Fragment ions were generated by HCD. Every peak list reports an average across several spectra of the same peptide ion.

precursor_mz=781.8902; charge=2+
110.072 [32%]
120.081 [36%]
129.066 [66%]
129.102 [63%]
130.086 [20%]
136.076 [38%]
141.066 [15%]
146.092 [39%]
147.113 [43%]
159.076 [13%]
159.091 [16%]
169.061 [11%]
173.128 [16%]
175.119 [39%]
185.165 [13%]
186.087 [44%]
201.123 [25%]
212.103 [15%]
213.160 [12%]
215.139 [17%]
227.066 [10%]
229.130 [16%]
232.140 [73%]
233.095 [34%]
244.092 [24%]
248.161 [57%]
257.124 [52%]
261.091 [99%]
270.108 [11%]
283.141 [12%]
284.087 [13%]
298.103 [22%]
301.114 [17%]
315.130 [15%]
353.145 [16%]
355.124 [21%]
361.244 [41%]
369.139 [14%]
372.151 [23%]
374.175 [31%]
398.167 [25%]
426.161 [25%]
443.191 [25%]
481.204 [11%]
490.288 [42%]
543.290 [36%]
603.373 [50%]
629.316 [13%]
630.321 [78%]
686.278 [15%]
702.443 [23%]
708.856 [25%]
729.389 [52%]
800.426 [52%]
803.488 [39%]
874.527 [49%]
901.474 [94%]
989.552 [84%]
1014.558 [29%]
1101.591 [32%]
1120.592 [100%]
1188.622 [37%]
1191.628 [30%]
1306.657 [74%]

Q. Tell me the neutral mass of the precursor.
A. By the relation M = (m/z − 1.00728) × 2, M is 1561.766 Da.

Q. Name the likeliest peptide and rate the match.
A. AGQN[Deamidated]AMDATVLEITK (secure, 99%)

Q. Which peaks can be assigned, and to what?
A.
129.066 → b2
129.102 → y1-H2O
130.086 → y1-NH3
147.113 → y1
173.128 → internal TV-CO
185.165 → internal VL-CO
186.087 → internal GQ
201.123 → internal TV
213.160 → internal VL
215.139 → internal IT
229.130 → a3
244.092 → internal QN[Deamidated]
248.161 → y2
257.124 → b3
301.114 → internal GQN[Deamidated]
315.130 → internal QN[Deamidated]A
355.124 → b4-NH3
361.244 → y3
372.151 → b4
426.161 → b5-NH3
443.191 → b5
490.288 → y4
603.373 → y5
702.443 → y6
708.856 → y13-H2O(2+)
803.488 → y7
874.527 → y8
989.552 → y9
1120.592 → y10
1191.628 → y11
1306.657 → y12

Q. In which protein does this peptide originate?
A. RNA chaperone ProQ (proQ, P45577), residues 196 to 210.

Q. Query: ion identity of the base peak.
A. The signal at m/z 1120.592 corresponds to y10, namely the last 10 residues (MDATVLEITK), charge 1+.

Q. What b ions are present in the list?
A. b2, b3, b4 and b5.

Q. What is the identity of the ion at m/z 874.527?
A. mz=874.527; ion=y8; description=the last 8 residues (ATVLEITK), charge 1+